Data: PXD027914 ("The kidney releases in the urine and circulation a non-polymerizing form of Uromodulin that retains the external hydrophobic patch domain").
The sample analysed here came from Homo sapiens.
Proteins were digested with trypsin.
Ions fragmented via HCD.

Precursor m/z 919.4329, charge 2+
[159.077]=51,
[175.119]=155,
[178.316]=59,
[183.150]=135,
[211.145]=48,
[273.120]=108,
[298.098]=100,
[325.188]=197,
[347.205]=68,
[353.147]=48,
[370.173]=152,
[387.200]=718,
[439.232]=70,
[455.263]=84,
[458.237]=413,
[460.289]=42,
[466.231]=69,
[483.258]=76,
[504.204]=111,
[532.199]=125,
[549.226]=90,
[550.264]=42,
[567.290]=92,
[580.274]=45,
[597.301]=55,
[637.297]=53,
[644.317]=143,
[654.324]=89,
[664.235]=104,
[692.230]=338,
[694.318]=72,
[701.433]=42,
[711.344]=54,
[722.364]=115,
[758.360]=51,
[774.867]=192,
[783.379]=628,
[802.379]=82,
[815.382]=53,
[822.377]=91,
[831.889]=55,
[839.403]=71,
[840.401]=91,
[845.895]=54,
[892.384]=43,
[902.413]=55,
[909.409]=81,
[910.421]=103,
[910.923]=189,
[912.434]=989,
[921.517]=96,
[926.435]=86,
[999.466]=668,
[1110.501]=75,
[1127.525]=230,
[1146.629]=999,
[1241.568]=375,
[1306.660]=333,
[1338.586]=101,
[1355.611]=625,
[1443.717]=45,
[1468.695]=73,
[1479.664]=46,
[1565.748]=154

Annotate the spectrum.
175.119 = y1, 347.205 = y3, 460.289 = y4, 701.433 = y6, 921.517 = y8, 1146.629 = y10, 1306.660 = y11, 1443.717 = y12, 722.364 = y12^2+, 802.379 = y13^2+, 845.895 = y14^2+, 532.199 = b4, 692.230 = b5, 504.204 = a4, 664.235 = a5, 910.421 = p-18^2+, 910.923 = p-17^2+

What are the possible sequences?
FSC[+57.0215]HC[+57.0215]PQGYQLLATR - 0.90

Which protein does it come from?
EGF-containing fibulin-like extracellular matrix protein 2 (EFEMP2, O95967), residues 265 to 279.